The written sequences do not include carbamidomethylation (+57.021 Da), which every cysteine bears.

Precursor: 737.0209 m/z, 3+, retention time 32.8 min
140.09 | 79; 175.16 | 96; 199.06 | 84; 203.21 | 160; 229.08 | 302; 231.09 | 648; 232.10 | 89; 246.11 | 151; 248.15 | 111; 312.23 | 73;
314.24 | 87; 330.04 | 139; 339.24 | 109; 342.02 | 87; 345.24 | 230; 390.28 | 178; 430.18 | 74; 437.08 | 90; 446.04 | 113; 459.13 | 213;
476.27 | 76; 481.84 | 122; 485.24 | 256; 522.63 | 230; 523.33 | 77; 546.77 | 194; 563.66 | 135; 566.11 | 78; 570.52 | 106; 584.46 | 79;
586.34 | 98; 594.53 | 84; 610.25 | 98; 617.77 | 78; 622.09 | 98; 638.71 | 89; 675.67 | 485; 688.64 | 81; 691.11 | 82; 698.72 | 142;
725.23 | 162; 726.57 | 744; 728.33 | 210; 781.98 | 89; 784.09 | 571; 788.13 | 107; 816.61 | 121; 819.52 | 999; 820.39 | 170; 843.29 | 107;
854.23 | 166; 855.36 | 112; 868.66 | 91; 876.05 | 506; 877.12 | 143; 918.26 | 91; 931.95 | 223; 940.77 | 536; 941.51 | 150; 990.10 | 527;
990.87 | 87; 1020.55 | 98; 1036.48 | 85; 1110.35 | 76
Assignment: TEVEIADTPQAHEAEAADRR
Conf.: 0.99
Alternative assignments: n/a
Modified residues: none
Molecular formula: C90H145N29O36
Mass error: +0.1 ppm
Intensity explained: 54%
Backbone bonds with an ion: 9 of 19
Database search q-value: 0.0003
Measured neutral mass: 2208.041 Da
Residues whose order the peaks leave open: T1-E2, P9-Q10, A11-R19
Peak annotations:
140.09 | 79 "?"; 175.16 | 96 "y1"; 199.06 | 84 "?"; 203.21 | 160 "a2"; 229.08 | 302 "?"; 231.09 | 648 "b2"; 232.10 | 89 "?"; 246.11 | 151 "?"; 248.15 | 111 "?"; 312.23 | 73 "b3-H2O";
314.24 | 87 "y2-NH3"; 330.04 | 139 "b3"; 339.24 | 109 "?"; 342.02 | 87 "?"; 345.24 | 230 "?"; 390.28 | 178 "?"; 430.18 | 74 "b8++"; 437.08 | 90 "?"; 446.04 | 113 "?"; 459.13 | 213 "b4";
476.27 | 76 "?"; 481.84 | 122 "?"; 485.24 | 256 "?"; 522.63 | 230 "?"; 523.33 | 77 "y14+++"; 546.77 | 194 "y15+++"; 563.66 | 135 "y10++"; 566.11 | 78 "?"; 570.52 | 106 "?"; 584.46 | 79 "y16+++";
586.34 | 98 "?"; 594.53 | 84 "?"; 610.25 | 98 "?"; 617.77 | 78 "?"; 622.09 | 98 "?"; 638.71 | 89 "?"; 675.67 | 485 "y12++"; 688.64 | 81 "?"; 691.11 | 82 "?"; 698.72 | 142 "?";
725.23 | 162 "?"; 726.57 | 744 "y13++"; 728.33 | 210 "?"; 781.98 | 89 "?"; 784.09 | 571 "y14++"; 788.13 | 107 "?"; 816.61 | 121 "?"; 819.52 | 999 "y15++"; 820.39 | 170 "?"; 843.29 | 107 "?";
854.23 | 166 "?"; 855.36 | 112 "?"; 868.66 | 91 "?"; 876.05 | 506 "y16++"; 877.12 | 143 "?"; 918.26 | 91 "?"; 931.95 | 223 "?"; 940.77 | 536 "y17++"; 941.51 | 150 "?"; 990.10 | 527 "y18++";
990.87 | 87 "?"; 1020.55 | 98 "?"; 1036.48 | 85 "y9-H2O"; 1110.35 | 76 "?"

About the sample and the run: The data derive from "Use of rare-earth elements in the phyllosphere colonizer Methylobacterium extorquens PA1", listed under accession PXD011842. The specimen is from Methylorubrum extorquens PA1. Protease used: trypsin. The measurements used Orbitrap Fusion as the mass spectrometer and HCD for fragmentation. The fragment scans are low resolution (about ±0.5 m/z).